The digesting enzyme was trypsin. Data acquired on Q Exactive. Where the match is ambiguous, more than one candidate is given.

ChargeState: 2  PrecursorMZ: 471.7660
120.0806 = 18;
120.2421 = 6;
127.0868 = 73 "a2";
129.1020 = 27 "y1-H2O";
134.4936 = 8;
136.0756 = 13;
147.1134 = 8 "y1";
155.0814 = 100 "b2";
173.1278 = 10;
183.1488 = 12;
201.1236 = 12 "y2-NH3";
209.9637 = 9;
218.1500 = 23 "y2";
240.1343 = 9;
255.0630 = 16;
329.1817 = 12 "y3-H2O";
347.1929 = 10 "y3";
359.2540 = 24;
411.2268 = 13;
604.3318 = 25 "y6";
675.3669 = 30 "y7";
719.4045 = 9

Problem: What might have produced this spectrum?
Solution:
#1 GPIAGSLEAK | 0.99

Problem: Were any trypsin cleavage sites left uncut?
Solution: No.

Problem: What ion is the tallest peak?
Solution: m/z: 155.0814 | Ion: b2 | Description: the first 2 residues (GP), charge 1+

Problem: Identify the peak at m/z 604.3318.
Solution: Assignment for m/z 604.3318: y6, i.e. the last 6 residues (GSLEAK), charge 1+.